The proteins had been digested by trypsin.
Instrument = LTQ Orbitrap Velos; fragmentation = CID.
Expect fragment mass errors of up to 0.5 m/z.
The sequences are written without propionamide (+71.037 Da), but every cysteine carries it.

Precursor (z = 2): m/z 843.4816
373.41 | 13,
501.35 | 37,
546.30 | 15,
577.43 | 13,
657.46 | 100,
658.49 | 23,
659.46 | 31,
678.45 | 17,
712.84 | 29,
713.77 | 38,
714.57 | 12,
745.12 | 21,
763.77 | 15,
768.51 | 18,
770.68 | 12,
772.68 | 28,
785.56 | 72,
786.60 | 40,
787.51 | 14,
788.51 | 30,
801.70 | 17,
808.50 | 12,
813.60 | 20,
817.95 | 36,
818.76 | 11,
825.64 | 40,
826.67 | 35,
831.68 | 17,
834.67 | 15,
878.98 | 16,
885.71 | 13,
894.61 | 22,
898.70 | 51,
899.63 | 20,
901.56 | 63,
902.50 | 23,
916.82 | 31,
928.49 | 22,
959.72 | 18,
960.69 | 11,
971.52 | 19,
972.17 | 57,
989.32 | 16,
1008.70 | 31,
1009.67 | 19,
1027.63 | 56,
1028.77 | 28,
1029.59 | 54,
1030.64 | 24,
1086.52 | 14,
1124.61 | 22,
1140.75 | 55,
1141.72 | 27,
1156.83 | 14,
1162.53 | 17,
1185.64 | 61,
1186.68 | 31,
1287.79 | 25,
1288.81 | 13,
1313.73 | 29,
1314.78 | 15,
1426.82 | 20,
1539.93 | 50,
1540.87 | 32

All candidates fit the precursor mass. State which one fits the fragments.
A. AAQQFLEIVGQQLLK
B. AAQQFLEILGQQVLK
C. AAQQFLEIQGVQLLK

C

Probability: 0.99
What each peak is: 657.46: y6, 785.56: y7, 901.56: b8, 1185.64: b11, 1027.63: y9, 1140.75: y10, 1029.59: b9, 898.70: y8, 1539.93: b14, 786.60: y7 13C, 501.35: y4, 1540.87: b14 13C, 1186.68: b11 13C, 659.46: b6, 788.51: b7, 1313.73: b12, 772.68: y13 2+, 1028.77: y9 13C, 1141.72: y10 13C, 1287.79: y11, 1030.64: b9 13C, 902.50: b8 13C, 658.49: y6 13C, 1426.82: b13, 899.63: y8 13C, 768.51: y7-NH3, 1314.78: b12 13C, 834.67: p-H2O 2+, 546.30: b5, 1086.52: b10, 1288.81: y11 13C, 373.41: y3